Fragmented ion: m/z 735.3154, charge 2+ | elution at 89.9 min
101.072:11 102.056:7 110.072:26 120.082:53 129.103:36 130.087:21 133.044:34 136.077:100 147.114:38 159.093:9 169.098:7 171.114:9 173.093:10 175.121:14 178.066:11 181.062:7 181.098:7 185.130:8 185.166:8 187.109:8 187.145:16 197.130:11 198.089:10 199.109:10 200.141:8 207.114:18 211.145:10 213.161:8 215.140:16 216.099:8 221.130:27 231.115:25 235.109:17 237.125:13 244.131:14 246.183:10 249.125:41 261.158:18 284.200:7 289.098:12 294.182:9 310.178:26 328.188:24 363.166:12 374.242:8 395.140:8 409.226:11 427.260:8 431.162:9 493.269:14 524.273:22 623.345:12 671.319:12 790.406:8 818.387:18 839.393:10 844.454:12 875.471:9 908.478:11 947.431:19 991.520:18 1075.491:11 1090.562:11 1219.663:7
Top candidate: YAC(+57.02)QEFFDAYR
Reliability: firm
Could also be: none
Error: +5.5 ppm
Explained intensity: 32%
Bond coverage: 7 of 10
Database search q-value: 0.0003
Source protein: Cytochrome c oxidase-assembly factor COX23, mitochondrial (COX23, Q5A884)
Residues: 106-116
Organism: Candida albicans
Precursor neutral mass: 1468.616 Da
Order taken from the database: Y1-A2, F7-D8, A9-Y10
Peak labels:
  136.077 Y immonium
  120.082 F immonium
  133.044 C(cam) immonium
  947.431 y7
  207.114 a2
  818.387 y6
  235.109 b2
  175.121 y1
  671.319 y5
  409.226 y3
  101.072 Q immonium
  1075.491 y8
  395.140 b3
  102.056 E immonium

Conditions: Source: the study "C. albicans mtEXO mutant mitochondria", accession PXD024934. organism=Candida albicans. Sample details: material: isolated mitochondria; extract: FASP trypsin digest. The digestion used trypsin. Acquisition: HCD on LTQ Orbitrap Elite.